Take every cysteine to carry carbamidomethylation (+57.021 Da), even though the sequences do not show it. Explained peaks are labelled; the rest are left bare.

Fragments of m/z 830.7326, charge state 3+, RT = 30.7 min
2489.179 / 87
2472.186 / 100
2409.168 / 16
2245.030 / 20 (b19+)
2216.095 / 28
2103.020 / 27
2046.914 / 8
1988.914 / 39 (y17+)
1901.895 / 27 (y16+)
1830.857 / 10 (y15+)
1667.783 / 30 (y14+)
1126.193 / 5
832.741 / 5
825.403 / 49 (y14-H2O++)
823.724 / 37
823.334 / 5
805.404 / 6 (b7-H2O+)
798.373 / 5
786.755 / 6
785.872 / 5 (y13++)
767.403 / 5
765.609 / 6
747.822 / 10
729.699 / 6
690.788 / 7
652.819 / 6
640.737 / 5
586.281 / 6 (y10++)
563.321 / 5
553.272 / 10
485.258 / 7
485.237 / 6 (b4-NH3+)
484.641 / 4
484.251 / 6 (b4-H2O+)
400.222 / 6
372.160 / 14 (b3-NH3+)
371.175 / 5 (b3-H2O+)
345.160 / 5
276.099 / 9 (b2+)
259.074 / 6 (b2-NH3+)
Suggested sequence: QM(ox)LLSAYPQRDPETNFEHAAR (prob. 90%)
PTMs: oxidation on M2 | Molecular formula: C107H164N32O35S | Mass error: +0.1 ppm | Cleavages seen: 8 of 20 | Protein: NAD(P)H:FMN oxidoreductase family protein (CCNA_01516, A0A0H3C7J6) | Protein's organism: Caulobacter vibrioides | Order not shown by the fragments: Q1-M2, Q9-D11, P12-A19, A20-R21

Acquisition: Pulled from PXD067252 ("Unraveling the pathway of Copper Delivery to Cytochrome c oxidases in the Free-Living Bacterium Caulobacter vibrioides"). The sample was taken from Caulobacter vibrioides NA1000. Sample conditions: strain: NA1000; material: whole cells. The protease here was trypsin. The peptides were measured on timsTOF Pro.